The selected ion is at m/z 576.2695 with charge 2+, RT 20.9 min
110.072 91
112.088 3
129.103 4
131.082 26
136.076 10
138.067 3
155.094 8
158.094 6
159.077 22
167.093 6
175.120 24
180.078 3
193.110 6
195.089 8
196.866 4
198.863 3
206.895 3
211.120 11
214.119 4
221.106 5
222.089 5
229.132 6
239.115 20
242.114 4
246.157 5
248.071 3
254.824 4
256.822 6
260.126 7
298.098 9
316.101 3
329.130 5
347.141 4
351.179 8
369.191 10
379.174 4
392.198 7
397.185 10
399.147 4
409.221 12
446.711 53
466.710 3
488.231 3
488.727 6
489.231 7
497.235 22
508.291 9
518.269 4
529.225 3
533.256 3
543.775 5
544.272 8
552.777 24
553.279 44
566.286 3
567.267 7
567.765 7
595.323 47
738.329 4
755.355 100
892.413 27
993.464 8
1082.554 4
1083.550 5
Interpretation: SATHC[Carbamidomethyl]SVYAR 0.99
Elemental formula: C47H74N16O16S
Calculated monoisotopic mass: 1150.5189 Da
Source protein: Acyl-coenzyme A oxidase (POX1-3, Q5AJD9)
Location: 202-211
Measured neutral mass: 1150.524 Da
Specificity: one end was not made by the enzyme
Stretches of unproven order: S1-A2
Explained peaks:
110.07 Imm-H
112.09 Imm-R-NH3
131.08 a2
136.08 Imm-Y
158.09 y1-NH3
159.08 b2
175.12 y1
211.12 int. TH-CO
221.11 int. TH-H2O
229.13 y2-NH3
239.12 int. TH
242.11 b3-H2O
246.16 y2
248.07 int. C[Carbamidomethyl]S
260.13 b3
298.10 int. HC[Carbamidomethyl]
329.13 int. C[Carbamidomethyl]SV-H2O
347.14 int. C[Carbamidomethyl]SV
369.19 a4
379.17 b4-H2O
392.20 y3-NH3
397.19 b4
399.15 int. THC[Carbamidomethyl]
409.22 y3
446.71 y7++
488.23 y8-H2O++
497.24 y8++
508.29 y4
567.27 precursor-H2O++
567.77 precursor-H2O++ 13C
595.32 y5
738.33 y6-NH3
755.36 y6
892.41 y7
993.46 y8

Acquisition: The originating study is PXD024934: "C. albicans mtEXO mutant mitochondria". Origin (species): Candida albicans. Sample conditions: material: isolated mitochondria; extract: FASP trypsin digest. Proteolysis was carried out with trypsin. Acquisition: HCD on LTQ Orbitrap Elite.